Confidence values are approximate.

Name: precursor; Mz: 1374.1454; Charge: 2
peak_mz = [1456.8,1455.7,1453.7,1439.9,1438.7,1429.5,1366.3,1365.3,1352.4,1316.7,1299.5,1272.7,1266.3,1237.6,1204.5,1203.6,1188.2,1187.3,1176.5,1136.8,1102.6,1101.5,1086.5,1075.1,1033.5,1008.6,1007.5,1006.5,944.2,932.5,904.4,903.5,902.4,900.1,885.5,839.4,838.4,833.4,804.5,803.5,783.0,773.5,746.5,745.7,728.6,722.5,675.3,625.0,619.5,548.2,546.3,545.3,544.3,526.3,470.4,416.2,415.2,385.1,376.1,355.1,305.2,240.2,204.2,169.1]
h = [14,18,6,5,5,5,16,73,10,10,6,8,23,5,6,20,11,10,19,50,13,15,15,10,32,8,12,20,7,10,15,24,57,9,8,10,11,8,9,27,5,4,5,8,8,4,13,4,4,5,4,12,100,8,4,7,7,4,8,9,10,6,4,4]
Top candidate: SEGTTPEKNAASQQDAVTEGAMPAATGK
Confidence: 0.99
Next best: none close
Modifications: none | Formula: C111H183N33O46S | Monoisotopic mass: 2746.2716 Da | Intensity explained: 55% | Bond coverage: 15 of 27 | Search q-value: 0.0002 | Protein: Myb-binding protein 1A (Mybbp1a, Q7TPV4) | Protein positions: 1187-1214 | Species: Mus musculus | Measured neutral mass: 2746.276 Da
Assignments: y2 at 204.2; y3 at 305.2; y4 at 376.1; y6 at 544.3; y7 at 675.3; y9 at 803.5; y10 at 932.5; y11 at 1033.5; y13 at 1203.6; y19²⁺ at 902.4; y23²⁺ at 1136.8; y24²⁺ at 1187.3; y25²⁺ at 1237.6; y26²⁺ at 1266.3; b11 at 1086.5; b26²⁺ at 1272.7; y6-H2O at 526.3; p-H2O²⁺ at 1365.3; y9 M+1 at 804.5; y13 M+1 at 1204.5

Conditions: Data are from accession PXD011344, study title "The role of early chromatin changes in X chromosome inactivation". Sample origin: Mus musculus. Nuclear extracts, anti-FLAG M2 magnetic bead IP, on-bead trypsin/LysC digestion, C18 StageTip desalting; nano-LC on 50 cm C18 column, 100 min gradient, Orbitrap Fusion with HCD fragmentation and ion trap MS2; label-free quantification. Protein cleavage by trypsin. Instrument: Orbitrap Fusion, HCD. The fragment scans are low resolution (about ±0.5 m/z).